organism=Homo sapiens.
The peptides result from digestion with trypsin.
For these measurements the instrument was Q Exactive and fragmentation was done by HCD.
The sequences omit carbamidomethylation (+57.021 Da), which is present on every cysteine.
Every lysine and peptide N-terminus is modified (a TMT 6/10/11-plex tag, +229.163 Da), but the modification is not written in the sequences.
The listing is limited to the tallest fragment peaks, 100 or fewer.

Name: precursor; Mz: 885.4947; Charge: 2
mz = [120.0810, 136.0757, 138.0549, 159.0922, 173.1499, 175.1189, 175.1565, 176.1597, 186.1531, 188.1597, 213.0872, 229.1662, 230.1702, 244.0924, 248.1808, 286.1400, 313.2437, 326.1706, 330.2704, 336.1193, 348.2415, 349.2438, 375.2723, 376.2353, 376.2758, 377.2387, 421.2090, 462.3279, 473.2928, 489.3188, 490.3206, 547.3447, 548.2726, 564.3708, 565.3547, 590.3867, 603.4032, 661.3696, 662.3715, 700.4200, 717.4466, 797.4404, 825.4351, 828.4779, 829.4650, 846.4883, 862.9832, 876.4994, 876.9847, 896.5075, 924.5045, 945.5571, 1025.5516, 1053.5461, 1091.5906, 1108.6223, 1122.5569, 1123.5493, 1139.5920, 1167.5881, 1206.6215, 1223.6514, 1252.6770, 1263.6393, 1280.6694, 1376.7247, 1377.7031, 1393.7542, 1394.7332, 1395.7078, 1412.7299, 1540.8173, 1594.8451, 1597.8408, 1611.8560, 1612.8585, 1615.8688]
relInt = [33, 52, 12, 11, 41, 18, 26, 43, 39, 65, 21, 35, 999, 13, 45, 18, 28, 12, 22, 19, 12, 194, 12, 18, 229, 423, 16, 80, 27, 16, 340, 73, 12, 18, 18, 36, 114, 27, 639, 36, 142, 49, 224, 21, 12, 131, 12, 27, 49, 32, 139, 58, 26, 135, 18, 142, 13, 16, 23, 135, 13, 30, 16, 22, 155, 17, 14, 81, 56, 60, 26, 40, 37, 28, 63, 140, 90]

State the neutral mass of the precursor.
The m/z less the proton mass (1.00728), all multiplied by 2, is 1768.975 Da.

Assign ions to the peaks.
immonium F (120.0810); immonium Y (136.0757); tag ion (230.1702); int EN (244.0924); int LGD (286.1400); int GDY (336.1193); a1+ (349.2438); y1+ (376.2758); b1+ (377.2387); a2+ (462.3279); y2-NH3+ (473.2928); b2+ (490.3206); b3+ (547.3447); y3+ (603.4032); b4+ (662.3715); y4-NH3+ (700.4200); y4+ (717.4466); a5+ (797.4404); b5+ (825.4351); y5-H2O+ (828.4779); y5-NH3+ (829.4650); y5+ (846.4883); prec-H2O++ (876.4994); prec-NH3++ (876.9847); a6+ (896.5075); b6+ (924.5045); y6+ (945.5571); a7+ (1025.5516); b7+ (1053.5461); y7-NH3+ (1091.5906); y7+ (1108.6223); a8+ (1139.5920); b8+ (1167.5881); y8-NH3+ (1206.6215); y8+ (1223.6514); a9+ (1252.6770); b9-NH3+ (1263.6393); b9+ (1280.6694); y10+ (1393.7542)

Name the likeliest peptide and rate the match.
  FLGDYVENLNK: very high, 99%

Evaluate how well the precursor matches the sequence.
The calculated value is m/z 885.4955, and the resulting error is -1.0 ppm.

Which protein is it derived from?
Intermembrane lipid transfer protein VPS13C (VPS13C, Q709C8), residues 14 to 24.